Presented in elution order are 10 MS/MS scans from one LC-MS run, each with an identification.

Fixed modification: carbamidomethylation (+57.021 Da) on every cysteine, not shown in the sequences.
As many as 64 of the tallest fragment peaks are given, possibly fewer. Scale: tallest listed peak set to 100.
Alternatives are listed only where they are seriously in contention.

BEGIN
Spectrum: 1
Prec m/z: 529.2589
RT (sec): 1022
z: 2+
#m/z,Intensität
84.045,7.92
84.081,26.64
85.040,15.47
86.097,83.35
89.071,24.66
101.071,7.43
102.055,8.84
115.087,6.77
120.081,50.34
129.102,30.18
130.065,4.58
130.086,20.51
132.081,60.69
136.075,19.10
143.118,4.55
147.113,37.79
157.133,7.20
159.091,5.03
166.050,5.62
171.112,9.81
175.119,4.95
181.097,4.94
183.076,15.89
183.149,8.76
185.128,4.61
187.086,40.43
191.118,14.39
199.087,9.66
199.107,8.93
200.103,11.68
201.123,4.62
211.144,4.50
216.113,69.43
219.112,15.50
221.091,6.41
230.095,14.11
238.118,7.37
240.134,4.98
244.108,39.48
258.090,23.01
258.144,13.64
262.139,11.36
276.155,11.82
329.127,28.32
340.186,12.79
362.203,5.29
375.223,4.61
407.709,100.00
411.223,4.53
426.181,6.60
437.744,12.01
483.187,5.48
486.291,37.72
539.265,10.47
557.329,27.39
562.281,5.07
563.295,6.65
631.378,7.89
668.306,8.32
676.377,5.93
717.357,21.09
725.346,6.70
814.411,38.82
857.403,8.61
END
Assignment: GWPCAPIEK, firm
Elemental formula: C48H72N12O13S
Error: -2.8 ppm
Intensity explained: 61%
Identified fragments: [(84.045, "imm(E-H2O)"), (84.081, "imm(K-NH3)"), (86.097, "imm(L/I)"), (102.055, "imm(E)"), (129.102, "y(1)-H2O"), (130.086, "y(1)-NH3"), (147.113, "y(1)"), (159.091, "imm(W)"), (183.149, "int(PI-CO)"), (211.144, "int(PI)"), (216.113, "a(2)"), (230.095, "int(PC-CO)"), (244.108, "b(2)"), (258.090, "int(PC)"), (258.144, "y(2)-H2O"), (276.155, "y(2)"), (329.127, "int(PCA)"), (340.186, "int(PIE)"), (407.709, "y(7)++"), (411.223, "int(APIE)"), (426.181, "int(PCAP)"), (486.291, "y(4)"), (539.265, "int(PCAPI)"), (557.329, "y(5)"), (668.306, "int(PCAPIE)"), (717.357, "y(6)"), (814.411, "y(7)")]

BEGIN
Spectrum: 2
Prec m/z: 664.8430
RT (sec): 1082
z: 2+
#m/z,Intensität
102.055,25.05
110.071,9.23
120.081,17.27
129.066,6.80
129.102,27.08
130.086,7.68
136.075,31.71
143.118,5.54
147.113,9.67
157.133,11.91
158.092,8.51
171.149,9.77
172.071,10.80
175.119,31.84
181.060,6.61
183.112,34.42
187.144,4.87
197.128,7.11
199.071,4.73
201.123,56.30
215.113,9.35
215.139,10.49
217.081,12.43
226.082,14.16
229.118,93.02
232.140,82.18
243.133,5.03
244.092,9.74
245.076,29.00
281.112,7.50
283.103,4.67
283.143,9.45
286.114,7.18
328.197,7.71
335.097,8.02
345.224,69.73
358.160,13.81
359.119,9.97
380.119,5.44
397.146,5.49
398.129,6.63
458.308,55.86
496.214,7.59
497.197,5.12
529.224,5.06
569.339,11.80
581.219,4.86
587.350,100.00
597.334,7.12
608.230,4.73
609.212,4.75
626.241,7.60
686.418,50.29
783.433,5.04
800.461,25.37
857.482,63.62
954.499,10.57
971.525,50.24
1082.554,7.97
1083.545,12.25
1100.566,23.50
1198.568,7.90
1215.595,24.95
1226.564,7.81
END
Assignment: LDENGNVEILGR, firm
Elemental formula: C55H93N17O21
Error: -1.3 ppm
Intensity explained: 77%
Identified fragments: [(102.055, "imm(E)"), (158.092, "y(1)-NH3"), (172.071, "int(NG)"), (175.119, "y(1)"), (201.123, "a(2)"), (215.113, "y(2)-NH3"), (215.139, "int(EI-CO)"), (217.081, "int(DE-CO)"), (226.082, "int(EN-H2O)"), (229.118, "b(2)"), (232.140, "y(2)"), (243.133, "int(EI)"), (244.092, "int(EN)"), (245.076, "int(DE)"), (286.114, "int(NGN)"), (328.197, "y(3)-NH3"), (345.224, "y(3)"), (358.160, "b(3)"), (359.119, "int(DEN)"), (458.308, "y(4)"), (529.224, "b(5)"), (569.339, "y(5)-H2O"), (587.350, "y(5)"), (626.241, "b(6)-NH3"), (686.418, "y(6)"), (783.433, "y(7)-NH3"), (800.461, "y(7)"), (857.482, "y(8)"), (954.499, "y(9)-NH3"), (971.525, "y(9)"), (1082.554, "y(10)-H2O"), (1083.545, "y(10)-NH3"), (1100.566, "y(10)"), (1198.568, "y(11)-NH3"), (1215.595, "y(11)")]

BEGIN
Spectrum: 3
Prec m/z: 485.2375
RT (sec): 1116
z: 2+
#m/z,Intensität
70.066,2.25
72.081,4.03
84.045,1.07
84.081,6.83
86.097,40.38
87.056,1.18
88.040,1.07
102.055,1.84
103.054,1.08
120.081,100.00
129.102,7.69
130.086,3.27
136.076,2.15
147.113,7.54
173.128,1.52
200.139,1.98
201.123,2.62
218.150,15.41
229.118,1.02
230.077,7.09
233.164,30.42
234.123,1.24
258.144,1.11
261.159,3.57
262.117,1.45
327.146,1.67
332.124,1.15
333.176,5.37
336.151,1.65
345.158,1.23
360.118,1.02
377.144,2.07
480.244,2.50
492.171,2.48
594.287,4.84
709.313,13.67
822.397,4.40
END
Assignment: FLDNFDAK, firm
Elemental formula: C45H64N10O14
Error: +0.1 ppm
Intensity explained: 92%
Identified fragments: [(84.081, "imm(K-NH3)"), (86.097, "imm(L/I)"), (87.056, "imm(N)"), (88.040, "imm(D)"), (120.081, "imm(F)"), (129.102, "y(1)-H2O"), (130.086, "y(1)-NH3"), (147.113, "y(1)"), (200.139, "y(2)-H2O"), (201.123, "y(2)-NH3"), (218.150, "y(2)"), (229.118, "int(LD)"), (230.077, "int(DN)"), (233.164, "a(2)"), (234.123, "int(NF-CO)"), (261.159, "b(2)"), (262.117, "int(NF)"), (333.176, "y(3)"), (377.144, "int(DNF)"), (480.244, "y(4)"), (492.171, "int(DNFD)"), (594.287, "y(5)"), (709.313, "y(6)"), (822.397, "y(7)")]

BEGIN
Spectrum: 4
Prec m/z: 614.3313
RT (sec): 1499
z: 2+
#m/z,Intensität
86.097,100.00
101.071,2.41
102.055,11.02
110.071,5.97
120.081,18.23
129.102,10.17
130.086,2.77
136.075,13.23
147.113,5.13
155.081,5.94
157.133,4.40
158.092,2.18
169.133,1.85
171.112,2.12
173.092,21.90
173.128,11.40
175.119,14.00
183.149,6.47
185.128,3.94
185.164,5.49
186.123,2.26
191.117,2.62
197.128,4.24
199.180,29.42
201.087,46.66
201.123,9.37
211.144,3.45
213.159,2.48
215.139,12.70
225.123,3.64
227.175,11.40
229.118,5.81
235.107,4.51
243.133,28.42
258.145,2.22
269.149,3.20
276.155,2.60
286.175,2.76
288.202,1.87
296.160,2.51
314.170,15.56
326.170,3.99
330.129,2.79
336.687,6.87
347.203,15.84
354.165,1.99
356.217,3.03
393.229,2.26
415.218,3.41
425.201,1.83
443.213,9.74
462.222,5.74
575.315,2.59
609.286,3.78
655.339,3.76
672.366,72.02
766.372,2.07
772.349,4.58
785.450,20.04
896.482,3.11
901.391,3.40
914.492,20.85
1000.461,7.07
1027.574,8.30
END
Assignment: AEIELPLDTAR, firm
Elemental formula: C53H90N14O19
Error: -2.1 ppm
Intensity explained: 71%
Identified fragments: [(86.097, "imm(L/I)"), (102.055, "imm(E)"), (158.092, "y(1)-NH3"), (173.092, "a(2)"), (175.119, "y(1)"), (183.149, "int(LP-CO)"), (201.087, "b(2)"), (201.123, "int(LD-CO)"), (211.144, "int(LP)"), (215.139, "int(EI-CO)"), (225.123, "int(EI-H2O)"), (229.118, "int(LD)"), (243.133, "int(EI)"), (286.175, "a(3)"), (296.160, "b(3)-H2O"), (314.170, "b(3)"), (326.170, "int(PLD)"), (336.687, "y(6)++"), (347.203, "y(3)"), (356.217, "int(IEL)"), (393.229, "y(7)++"), (415.218, "a(4)"), (425.201, "b(4)-H2O"), (443.213, "b(4)"), (575.315, "y(5)"), (655.339, "y(6)-NH3"), (672.366, "y(6)"), (785.450, "y(7)"), (896.482, "y(8)-H2O"), (914.492, "y(8)"), (1027.574, "y(9)")]
Looks chimeric with: LIVEYFGEEK, 2+, precursor 613.82. Ions: y(1) 147.113, b(2) 227.175, y(2) 276.155, y(4) 462.222, y(5) 609.286, y(6) 772.349, y(7) 901.391, y(8) 1000.461

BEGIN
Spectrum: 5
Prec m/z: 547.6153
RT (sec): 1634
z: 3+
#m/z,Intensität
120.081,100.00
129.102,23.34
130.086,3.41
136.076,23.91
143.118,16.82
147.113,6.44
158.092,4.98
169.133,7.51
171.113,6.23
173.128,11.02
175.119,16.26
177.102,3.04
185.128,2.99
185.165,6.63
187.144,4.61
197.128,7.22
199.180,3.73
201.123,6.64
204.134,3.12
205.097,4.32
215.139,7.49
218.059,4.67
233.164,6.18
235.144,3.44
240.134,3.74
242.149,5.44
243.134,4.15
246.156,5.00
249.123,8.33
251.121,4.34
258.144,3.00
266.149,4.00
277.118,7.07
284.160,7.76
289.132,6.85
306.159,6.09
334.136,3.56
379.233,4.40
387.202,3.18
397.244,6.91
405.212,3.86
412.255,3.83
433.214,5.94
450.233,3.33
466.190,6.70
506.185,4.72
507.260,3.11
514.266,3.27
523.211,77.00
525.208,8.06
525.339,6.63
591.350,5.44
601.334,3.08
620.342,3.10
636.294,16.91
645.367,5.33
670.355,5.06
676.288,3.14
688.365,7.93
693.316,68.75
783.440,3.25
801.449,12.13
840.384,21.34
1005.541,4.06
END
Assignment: FEKPVSLFGIGCMR, firm
Elemental formula: C74H117N19O19S2
Error: +1.6 ppm
Intensity explained: 75%
Identified fragments: [(120.081, "imm(F)"), (143.118, "int(GI-CO)"), (158.092, "y(1)-NH3"), (169.133, "int(PV-CO)"), (171.113, "int(GI)"), (173.128, "int(SL-CO)"), (175.119, "y(1)"), (177.102, "int(FG-CO)"), (197.128, "int(PV)"), (201.123, "int(SL)"), (205.097, "int(FG)"), (218.059, "int(GC)"), (240.134, "int(EK-H2O)"), (249.123, "a(2)"), (258.144, "int(EK)"), (266.149, "int(PVS-H2O)"), (277.118, "b(2)"), (284.160, "int(PVS)"), (289.132, "y(2)-NH3"), (306.159, "y(2)"), (387.202, "b(3)-H2O"), (397.244, "int(PVSL)"), (405.212, "b(3)"), (412.255, "int(KPVS)"), (466.190, "y(3)"), (506.185, "y(4)-NH3"), (523.211, "y(4)"), (601.334, "b(5)"), (636.294, "y(5)"), (670.355, "b(6)-H2O"), (676.288, "y(6)-NH3"), (688.365, "b(6)"), (693.316, "y(6)"), (783.440, "b(7)-H2O"), (801.449, "b(7)"), (840.384, "y(7)"), (1005.541, "b(9)")]

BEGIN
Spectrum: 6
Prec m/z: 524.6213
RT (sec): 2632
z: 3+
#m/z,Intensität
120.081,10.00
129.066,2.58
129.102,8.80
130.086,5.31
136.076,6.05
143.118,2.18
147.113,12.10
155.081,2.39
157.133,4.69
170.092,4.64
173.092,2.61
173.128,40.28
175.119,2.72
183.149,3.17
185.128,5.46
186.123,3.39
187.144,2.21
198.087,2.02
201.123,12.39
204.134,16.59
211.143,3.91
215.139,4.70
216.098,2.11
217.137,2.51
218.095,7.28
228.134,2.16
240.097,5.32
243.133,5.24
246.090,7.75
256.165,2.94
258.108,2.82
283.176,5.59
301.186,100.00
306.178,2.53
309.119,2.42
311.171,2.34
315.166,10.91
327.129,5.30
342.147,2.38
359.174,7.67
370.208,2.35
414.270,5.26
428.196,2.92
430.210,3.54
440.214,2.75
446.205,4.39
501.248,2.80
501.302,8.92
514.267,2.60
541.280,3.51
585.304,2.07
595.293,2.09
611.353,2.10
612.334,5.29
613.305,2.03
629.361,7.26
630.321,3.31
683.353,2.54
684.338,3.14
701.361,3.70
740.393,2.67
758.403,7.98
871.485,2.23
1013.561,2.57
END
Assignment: SLNMLAALEQSIPGK, firm
Elemental formula: C68H118N18O22S
Error: +2.0 ppm
Intensity explained: 85%
Identified fragments: [(129.102, "y(1)-H2O"), (130.086, "y(1)-NH3"), (147.113, "y(1)"), (155.081, "int(PG)"), (157.133, "int(LA-CO)"), (173.128, "a(2)"), (183.149, "int(IP-CO)"), (185.128, "int(LA)"), (186.123, "y(2)-H2O"), (198.087, "int(QS-H2O)"), (201.123, "b(2)"), (204.134, "y(2)"), (211.143, "int(IP)"), (215.139, "int(LE-CO)"), (216.098, "int(QS)"), (218.095, "int(NM-CO)"), (228.134, "int(LN)"), (240.097, "int(EQ-H2O)"), (243.133, "int(LE)"), (246.090, "int(NM)"), (256.165, "int(LAA)"), (258.108, "int(EQ)"), (283.176, "y(3)-H2O"), (301.186, "y(3)"), (306.178, "y(6)-H2O++"), (315.166, "b(3)"), (359.174, "int(LNM)"), (414.270, "y(4)"), (428.196, "b(4)-H2O"), (430.210, "int(NMLA)"), (446.205, "b(4)"), (501.302, "y(5)"), (541.280, "b(5)-H2O"), (611.353, "y(6)-H2O"), (612.334, "y(6)-NH3"), (613.305, "b(6)-NH3"), (629.361, "y(6)"), (630.321, "b(6)"), (683.353, "b(7)-H2O"), (684.338, "b(7)-NH3"), (701.361, "b(7)"), (740.393, "y(7)-H2O"), (758.403, "y(7)"), (871.485, "y(8)"), (1013.561, "y(10)")]

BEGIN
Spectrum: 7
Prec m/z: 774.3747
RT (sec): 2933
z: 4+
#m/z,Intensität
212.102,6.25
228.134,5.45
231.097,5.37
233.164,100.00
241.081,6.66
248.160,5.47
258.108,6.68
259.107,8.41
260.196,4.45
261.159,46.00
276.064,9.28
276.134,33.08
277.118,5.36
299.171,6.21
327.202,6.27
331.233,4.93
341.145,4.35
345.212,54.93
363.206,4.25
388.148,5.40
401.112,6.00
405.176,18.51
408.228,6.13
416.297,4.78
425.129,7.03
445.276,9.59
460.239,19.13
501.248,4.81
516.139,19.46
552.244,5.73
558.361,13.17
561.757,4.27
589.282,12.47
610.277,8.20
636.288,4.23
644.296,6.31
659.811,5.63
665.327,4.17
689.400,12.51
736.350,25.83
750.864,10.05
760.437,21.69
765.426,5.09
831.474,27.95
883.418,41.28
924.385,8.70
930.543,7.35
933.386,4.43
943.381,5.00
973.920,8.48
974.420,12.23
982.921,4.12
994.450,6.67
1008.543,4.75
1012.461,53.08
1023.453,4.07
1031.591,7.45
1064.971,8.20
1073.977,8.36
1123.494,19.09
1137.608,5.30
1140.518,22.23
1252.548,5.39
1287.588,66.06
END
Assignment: EECDIPIFHDDQHGTAVVTVAAMINALK, good
Elemental formula: C134H212N36O44S2
Error: -6.5 ppm
Intensity explained: 25%
Identified fragments: [(231.097, "a(2)"), (241.081, "b(2)-H2O"), (260.196, "y(2)"), (299.171, "int(INA)"), (331.233, "y(3)"), (401.112, "b(3)-H2O"), (445.276, "y(4)"), (516.139, "b(4)-H2O"), (558.361, "y(5)"), (689.400, "y(6)"), (760.437, "y(7)"), (831.474, "y(8)"), (924.385, "b(16)-H2O++"), (930.543, "y(9)"), (933.386, "b(16)++"), (973.920, "b(17)-H2O++"), (974.420, "b(17)-H2O++ 13C"), (982.921, "b(17)++"), (1023.453, "b(18)-H2O++"), (1031.591, "y(10)"), (1073.977, "b(19)-H2O++"), (1123.494, "b(9)-H2O")]

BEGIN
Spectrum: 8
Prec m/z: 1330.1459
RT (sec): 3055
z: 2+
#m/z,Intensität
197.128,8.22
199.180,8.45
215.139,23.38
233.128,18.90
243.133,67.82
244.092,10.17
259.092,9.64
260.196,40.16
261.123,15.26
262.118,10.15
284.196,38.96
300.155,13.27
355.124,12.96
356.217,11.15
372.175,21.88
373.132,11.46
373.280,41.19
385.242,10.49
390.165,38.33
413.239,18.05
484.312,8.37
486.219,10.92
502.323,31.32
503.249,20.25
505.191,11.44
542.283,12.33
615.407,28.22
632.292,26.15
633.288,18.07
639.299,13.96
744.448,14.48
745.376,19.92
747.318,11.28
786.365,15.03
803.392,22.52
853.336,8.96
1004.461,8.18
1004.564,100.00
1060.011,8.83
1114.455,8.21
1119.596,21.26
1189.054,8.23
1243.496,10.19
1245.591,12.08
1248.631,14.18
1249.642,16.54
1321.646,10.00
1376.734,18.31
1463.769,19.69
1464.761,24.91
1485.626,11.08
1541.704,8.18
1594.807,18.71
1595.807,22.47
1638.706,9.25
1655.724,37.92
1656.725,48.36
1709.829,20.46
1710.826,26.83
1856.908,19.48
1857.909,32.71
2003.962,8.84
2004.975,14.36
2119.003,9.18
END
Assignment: GILEENFFDMSKEDPYELELLK, firm
Elemental formula: C121H183N25O40S
Error: -0.1 ppm
Intensity explained: 87%
Identified fragments: [(215.139, "int(LE-CO)"), (233.128, "int(PY-CO)"), (243.133, "int(LE)"), (244.092, "int(EN)"), (259.092, "int(EE)"), (260.196, "y(2)"), (261.123, "int(PY)"), (262.118, "int(NF)"), (284.196, "b(3)"), (355.124, "int(EEN-H2O)"), (356.217, "int(ILE)"), (372.175, "int(LEE)"), (373.132, "int(EEN)"), (373.280, "y(3)"), (385.242, "a(4)"), (390.165, "int(PYE)"), (413.239, "b(4)"), (484.312, "y(4)-H2O"), (486.219, "int(LEEN)"), (502.323, "y(4)"), (503.249, "int(PYEL)"), (505.191, "int(EDPY)"), (542.283, "b(5)"), (615.407, "y(5)"), (632.292, "int(PYELE)"), (639.299, "b(6)-NH3"), (744.448, "y(6)"), (745.376, "int(PYELEL)"), (786.365, "b(7)-NH3"), (803.392, "b(7)"), (1004.564, "y(8)"), (1119.596, "y(9)"), (1248.631, "y(10)"), (1249.642, "y(10) 13C"), (1376.734, "y(11)"), (1463.769, "y(12)"), (1464.761, "y(12) 13C"), (1594.807, "y(13)"), (1595.807, "y(13) 13C"), (1638.706, "b(14)-NH3"), (1655.724, "b(14)"), (1656.725, "b(14) 13C"), (1709.829, "y(14)"), (1710.826, "y(14) 13C"), (1856.908, "y(15)"), (1857.909, "y(15) 13C"), (2003.962, "y(16)"), (2004.975, "y(16) 13C")]

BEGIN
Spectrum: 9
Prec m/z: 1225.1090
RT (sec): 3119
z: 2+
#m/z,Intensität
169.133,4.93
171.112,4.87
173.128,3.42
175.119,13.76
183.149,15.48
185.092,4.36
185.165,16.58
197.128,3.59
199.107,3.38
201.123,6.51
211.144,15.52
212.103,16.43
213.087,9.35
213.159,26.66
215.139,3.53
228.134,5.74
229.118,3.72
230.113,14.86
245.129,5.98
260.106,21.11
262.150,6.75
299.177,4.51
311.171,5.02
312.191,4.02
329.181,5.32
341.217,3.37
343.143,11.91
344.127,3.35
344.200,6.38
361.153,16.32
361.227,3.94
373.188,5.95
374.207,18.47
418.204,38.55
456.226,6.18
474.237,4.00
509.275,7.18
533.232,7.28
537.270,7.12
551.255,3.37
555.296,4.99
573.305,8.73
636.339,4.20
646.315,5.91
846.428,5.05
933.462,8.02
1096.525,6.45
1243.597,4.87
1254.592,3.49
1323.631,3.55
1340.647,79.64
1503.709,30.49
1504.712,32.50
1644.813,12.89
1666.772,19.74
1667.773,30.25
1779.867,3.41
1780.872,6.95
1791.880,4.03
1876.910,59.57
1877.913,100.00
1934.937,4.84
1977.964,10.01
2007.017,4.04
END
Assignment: VLMQTPIYYPFYSSILDNER, firm
Elemental formula: C114H169N25O33S
Error: -0.0 ppm
Intensity explained: 86%
Identified fragments: [(171.112, "int(TP-CO)"), (173.128, "int(SI-CO)"), (175.119, "y(1)"), (183.149, "int(PI-CO)"), (185.165, "a(2)"), (199.107, "int(TP)"), (201.123, "int(SI)"), (211.144, "int(PI)"), (212.103, "int(QT-H2O)"), (213.159, "b(2)"), (229.118, "int(LD)"), (230.113, "int(QT)"), (245.129, "int(LM)"), (260.106, "int(MQ)"), (312.191, "int(TPI)"), (343.143, "int(MQT-H2O)"), (344.200, "b(3)"), (361.153, "int(MQT)"), (373.188, "int(LMQ)"), (374.207, "int(PIY)"), (418.204, "y(3)"), (474.237, "int(LMQT)"), (533.232, "y(4)"), (537.270, "int(PIYY)"), (555.296, "b(5)-H2O"), (573.305, "b(5)"), (646.315, "y(5)"), (846.428, "y(7)"), (933.462, "y(8)"), (1096.525, "y(9)"), (1243.597, "y(10)"), (1323.631, "y(11)-NH3"), (1340.647, "y(11)"), (1503.709, "y(12)"), (1504.712, "y(12) 13C"), (1666.772, "y(13)"), (1667.773, "y(13) 13C"), (1779.867, "y(14)"), (1780.872, "y(14) 13C"), (1876.910, "y(15)"), (1877.913, "y(15) 13C"), (1977.964, "y(16)")]

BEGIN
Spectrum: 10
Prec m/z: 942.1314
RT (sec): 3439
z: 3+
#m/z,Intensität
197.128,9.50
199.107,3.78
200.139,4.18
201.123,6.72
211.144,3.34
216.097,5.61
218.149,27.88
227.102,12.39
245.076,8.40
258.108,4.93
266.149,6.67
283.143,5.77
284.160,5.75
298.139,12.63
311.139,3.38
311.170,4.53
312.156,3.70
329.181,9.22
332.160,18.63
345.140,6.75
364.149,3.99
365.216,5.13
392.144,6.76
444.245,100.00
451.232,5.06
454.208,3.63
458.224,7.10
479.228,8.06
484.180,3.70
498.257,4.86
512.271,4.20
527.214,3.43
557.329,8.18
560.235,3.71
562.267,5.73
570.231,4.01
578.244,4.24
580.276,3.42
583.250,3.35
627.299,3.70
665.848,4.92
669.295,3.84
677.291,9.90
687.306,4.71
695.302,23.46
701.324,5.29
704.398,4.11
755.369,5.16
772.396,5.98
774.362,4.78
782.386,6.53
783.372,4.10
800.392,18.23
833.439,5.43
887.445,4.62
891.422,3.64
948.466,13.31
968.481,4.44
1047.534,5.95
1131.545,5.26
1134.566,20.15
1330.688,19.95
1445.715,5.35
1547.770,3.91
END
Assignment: LSQEWGVPAYFTDPVSVDEFIPEAK, firm
Elemental formula: C132H190N28O41
Error: +2.8 ppm
Intensity explained: 85%
Identified fragments: [(197.128, "int(VP)"), (199.107, "int(PE-CO)"), (200.139, "y(2)-H2O"), (201.123, "b(2)"), (211.144, "int(IP)"), (216.097, "int(SQ)"), (218.149, "y(2)"), (227.102, "int(PE)"), (245.076, "int(DE)"), (258.108, "int(QE)"), (266.149, "int(PVS-H2O)"), (283.143, "int(YF-CO)"), (284.160, "int(PVS)"), (298.139, "int(PEA)"), (311.139, "int(YF)"), (311.170, "b(3)-H2O"), (312.156, "b(3)-NH3"), (329.181, "b(3)"), (332.160, "int(PAY)"), (345.140, "int(SQE)"), (364.149, "int(FTD)"), (392.144, "int(DEF)"), (444.245, "y(4)"), (458.224, "b(4)"), (479.228, "int(PAYF)"), (498.257, "int(PVSVD)"), (527.214, "int(YFTD)"), (557.329, "y(5)"), (580.276, "int(PAYFT)"), (627.299, "int(PVSVDE)"), (665.848, "y(12)++"), (695.302, "int(PAYFTD)"), (701.324, "b(6)"), (704.398, "y(6)"), (772.396, "a(7)"), (782.386, "b(7)-H2O"), (783.372, "b(7)-NH3"), (800.392, "b(7)"), (833.439, "y(7)"), (948.466, "y(8)"), (968.481, "b(9)"), (1047.534, "y(9)"), (1131.545, "b(10)"), (1134.566, "y(10)"), (1330.688, "y(12)"), (1445.715, "y(13)")]

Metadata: Conditions of this sample: organism: SEM1b microbial consortium (Ruminiclostridium thermocellum, Coprothermobacter proteolyticus, Methanothermobacter thermautotrophicus and others); material: cells from culture; medium: spruce cellulose medium; time: 18 h. Proteins were cut into peptides with trypsin. Fragmentation by HCD; spectra measured on Q Exactive.